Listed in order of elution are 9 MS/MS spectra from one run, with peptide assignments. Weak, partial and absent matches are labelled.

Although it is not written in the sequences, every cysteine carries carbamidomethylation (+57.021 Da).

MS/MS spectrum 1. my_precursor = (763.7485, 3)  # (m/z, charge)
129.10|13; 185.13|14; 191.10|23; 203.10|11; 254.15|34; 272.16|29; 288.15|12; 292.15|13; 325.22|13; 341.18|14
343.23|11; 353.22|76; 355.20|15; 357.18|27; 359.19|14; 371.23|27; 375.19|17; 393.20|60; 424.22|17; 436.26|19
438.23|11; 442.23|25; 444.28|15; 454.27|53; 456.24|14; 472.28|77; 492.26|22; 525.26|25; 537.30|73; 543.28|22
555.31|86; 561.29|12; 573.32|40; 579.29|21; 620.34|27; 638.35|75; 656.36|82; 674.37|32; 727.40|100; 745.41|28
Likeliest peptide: no reliable match
Measured neutral mass: 2288.224 Da

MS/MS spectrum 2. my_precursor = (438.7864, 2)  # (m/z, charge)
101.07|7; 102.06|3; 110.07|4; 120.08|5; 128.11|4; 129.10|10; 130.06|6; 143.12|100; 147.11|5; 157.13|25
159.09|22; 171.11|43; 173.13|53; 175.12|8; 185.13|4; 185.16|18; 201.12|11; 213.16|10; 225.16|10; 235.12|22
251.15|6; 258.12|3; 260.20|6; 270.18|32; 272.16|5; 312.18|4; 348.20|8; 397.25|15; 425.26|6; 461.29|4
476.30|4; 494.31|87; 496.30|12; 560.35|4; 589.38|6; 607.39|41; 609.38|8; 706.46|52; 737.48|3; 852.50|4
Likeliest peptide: no confident match
Measured neutral mass: 875.558 Da
A peptide near this m/z would explain some peaks: TVAIWAEEDKLALHR/4 at m/z 438.74, with y1 175.12, b2 201.12, b3 272.16, y2 312.18, y3 425.26, y4 496.30, y5 609.38, y6 737.48, y7 852.50

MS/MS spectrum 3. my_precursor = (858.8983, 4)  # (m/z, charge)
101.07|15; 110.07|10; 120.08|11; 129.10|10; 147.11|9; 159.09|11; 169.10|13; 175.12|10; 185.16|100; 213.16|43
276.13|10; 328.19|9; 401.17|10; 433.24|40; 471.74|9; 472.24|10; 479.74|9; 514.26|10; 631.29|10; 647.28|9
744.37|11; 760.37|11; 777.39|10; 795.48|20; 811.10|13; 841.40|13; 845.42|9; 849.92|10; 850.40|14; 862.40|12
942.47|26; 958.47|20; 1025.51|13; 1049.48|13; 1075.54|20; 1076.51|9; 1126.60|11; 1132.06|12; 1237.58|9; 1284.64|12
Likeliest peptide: unidentified
Measured neutral mass: 3431.564 Da

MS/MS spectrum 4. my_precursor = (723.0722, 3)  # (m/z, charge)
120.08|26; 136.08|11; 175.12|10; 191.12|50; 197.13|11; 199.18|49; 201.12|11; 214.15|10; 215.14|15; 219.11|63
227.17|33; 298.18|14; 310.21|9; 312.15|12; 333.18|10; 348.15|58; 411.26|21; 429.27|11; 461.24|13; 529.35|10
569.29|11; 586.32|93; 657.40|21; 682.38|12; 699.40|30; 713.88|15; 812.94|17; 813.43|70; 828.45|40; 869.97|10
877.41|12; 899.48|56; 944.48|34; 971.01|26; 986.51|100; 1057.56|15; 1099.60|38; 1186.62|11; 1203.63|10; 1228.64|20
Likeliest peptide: ITTLYQAVGGDPVVRALTHR (0.30); alternatively ILELETANIRLQDEVAALR (0.20); alternatively none of these (0.50)
Measured neutral mass: 2166.195 Da
Fragment assignments (top candidate):
- 136.08: imm(Y)
- 175.12: y1
- 197.13: b2-18
- 215.14: b2
- 298.18: b3-18
- 312.15: internal DPV
- 411.26: b4-18
- 429.27: b4
- 812.94: b16-17^2
- 869.97: y16^2
- 986.51: b10-18
Likely interfering peptide: AFELSAELPGVDAK/2 at m/z 723.88, with b2 219.11, y3 333.18, b3 348.15, b4 461.24, y6 586.32, y7 699.40, y8 828.45, y9 899.48, y11 1099.60, y12 1228.64

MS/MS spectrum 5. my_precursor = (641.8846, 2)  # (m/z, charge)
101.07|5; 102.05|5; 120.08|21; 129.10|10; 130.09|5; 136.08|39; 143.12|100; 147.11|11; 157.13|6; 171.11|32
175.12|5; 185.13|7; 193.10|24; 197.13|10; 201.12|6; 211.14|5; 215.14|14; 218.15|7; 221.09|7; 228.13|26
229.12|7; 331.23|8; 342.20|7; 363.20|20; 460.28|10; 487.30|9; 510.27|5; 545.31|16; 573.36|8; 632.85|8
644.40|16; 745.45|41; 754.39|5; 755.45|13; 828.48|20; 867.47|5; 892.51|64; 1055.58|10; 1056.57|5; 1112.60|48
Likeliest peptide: EVLLPTGLVDVK (0.85); alternatively none of these (0.15)
Calculated monoisotopic mass: 1281.7544 Da | Mass error: +0.2 ppm | Explained intensity: 13% | Measured neutral mass: 1281.755 Da
Fragment assignments:
- 102.05: a1
- 129.10: y1-18
- 130.09: y1-17
- 147.11: y1
- 201.12: a2
- 229.12: b2
- 342.20: b3
- 460.28: y4
- 573.36: y5
- 828.48: y8
Likely interfering peptide: GIGYFTALELAK/2 at m/z 641.85, with b2 171.11, y2 218.15, b3 228.13, y3 331.23, y6 644.40, y7 745.45, y8 892.51, y9 1055.58, y10 1112.60

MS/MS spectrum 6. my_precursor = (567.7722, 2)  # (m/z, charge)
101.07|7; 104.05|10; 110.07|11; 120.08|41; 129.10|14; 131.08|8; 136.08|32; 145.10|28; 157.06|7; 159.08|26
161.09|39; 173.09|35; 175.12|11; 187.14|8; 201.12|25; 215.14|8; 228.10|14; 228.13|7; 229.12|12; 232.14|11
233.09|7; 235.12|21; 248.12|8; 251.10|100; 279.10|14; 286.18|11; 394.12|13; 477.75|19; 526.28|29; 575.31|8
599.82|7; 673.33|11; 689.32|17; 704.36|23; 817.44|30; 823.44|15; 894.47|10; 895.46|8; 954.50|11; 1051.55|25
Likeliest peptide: no reliable match
Measured neutral mass: 1133.530 Da

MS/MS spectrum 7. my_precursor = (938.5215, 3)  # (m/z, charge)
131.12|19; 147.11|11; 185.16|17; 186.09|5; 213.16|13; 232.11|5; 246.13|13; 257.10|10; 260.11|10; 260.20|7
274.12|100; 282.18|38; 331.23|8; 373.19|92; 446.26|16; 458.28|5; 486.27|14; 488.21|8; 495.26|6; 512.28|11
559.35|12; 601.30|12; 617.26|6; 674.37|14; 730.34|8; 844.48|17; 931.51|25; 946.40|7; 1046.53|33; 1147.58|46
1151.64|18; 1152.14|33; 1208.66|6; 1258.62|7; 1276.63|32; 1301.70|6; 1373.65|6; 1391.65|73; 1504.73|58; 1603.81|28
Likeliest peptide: VLGQNPGPVRPPLTDLSQEELALLEK (0.30); alternatively VLGQNPGPVRPPLTDLTQDELALLEK (0.30); alternatively none of these (0.40)
Measured neutral mass: 2812.543 Da
Fragment assignments (top candidate):
- 147.11: y1
- 185.16: a2
- 213.16: b2
- 495.26: b5-17
- 512.28: b5
- 1151.64: y21^2
- 1152.14: y21^2 13C
- 1208.66: y22^2
Likely interfering peptide: LCVLDETDSGLDIDALK/2 at m/z 938.96, with y2 260.20, b2 274.12, y3 331.23, b3 373.19, y4 446.26, b4 486.27, y5 559.35, b5 601.30, y6 674.37, b6 730.34, y8 844.48, y9 931.51, y10 1046.53, y11 1147.58, y12 1276.63, y13 1391.65, y14 1504.73, y15 1603.81

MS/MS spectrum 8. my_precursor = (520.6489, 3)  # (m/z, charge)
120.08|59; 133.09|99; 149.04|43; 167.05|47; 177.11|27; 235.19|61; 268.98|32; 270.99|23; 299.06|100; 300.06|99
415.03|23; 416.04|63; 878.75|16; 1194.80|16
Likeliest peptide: unknown
Measured neutral mass: 1558.925 Da

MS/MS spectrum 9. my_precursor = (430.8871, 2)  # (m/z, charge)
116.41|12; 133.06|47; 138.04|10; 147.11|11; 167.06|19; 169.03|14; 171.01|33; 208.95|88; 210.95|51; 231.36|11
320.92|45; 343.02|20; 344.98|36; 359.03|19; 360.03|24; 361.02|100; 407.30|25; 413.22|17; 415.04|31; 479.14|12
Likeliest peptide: unknown
Measured neutral mass: 859.760 Da

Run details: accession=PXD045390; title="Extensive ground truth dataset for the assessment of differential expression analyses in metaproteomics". Protein cleavage by trypsin. Instrument used: Orbitrap Exploris 480. Fragmentation used: HCD.